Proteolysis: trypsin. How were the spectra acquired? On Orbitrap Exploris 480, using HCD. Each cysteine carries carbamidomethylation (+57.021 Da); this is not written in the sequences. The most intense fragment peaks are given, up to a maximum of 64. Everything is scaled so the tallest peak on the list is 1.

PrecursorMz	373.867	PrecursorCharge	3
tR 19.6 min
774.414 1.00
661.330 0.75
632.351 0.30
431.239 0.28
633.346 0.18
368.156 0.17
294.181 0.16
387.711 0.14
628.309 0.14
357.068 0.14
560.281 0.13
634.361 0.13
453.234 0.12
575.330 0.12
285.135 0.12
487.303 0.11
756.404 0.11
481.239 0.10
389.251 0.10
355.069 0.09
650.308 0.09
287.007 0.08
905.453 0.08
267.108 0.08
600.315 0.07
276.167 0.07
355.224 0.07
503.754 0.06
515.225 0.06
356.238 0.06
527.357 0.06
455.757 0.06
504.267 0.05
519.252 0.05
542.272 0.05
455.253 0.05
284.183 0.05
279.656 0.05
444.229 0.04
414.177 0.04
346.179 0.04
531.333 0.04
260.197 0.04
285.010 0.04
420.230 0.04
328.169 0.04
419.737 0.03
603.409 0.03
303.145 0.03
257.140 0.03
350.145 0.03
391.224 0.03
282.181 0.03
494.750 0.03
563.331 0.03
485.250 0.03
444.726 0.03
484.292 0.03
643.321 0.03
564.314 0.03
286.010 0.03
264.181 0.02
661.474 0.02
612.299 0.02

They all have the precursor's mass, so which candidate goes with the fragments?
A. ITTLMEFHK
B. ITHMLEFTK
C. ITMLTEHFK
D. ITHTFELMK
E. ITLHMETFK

ITMLTEHFK, option C. In terms of matched b and y ions, the counts are 5 for A, 3 for B, 10 for C, 4 for D and 4 for E.

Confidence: 0.99
What each peak is:
* 257.14 = int. HF-CO
* 267.11 = int. EH
* 285.14 = int. HF
* 294.18 = y2
* 328.17 = b3-H2O
* 346.18 = b3
* 350.15 = int. TEH-H2O
* 368.16 = int. TEH
* 387.71 = y6^2
* 414.18 = int. EHF
* 431.24 = y3
* 444.23 = y7-H2O^2
* 453.23 = y7^2
* 481.24 = int. LTEH
* 494.75 = y8-H2O^2
* 503.75 = y8^2
* 515.23 = int. TEHF
* 542.27 = y4-H2O
* 560.28 = y4
* 643.32 = y5-H2O
* 661.33 = y5
* 756.40 = y6-H2O
* 774.41 = y6
* 905.45 = y7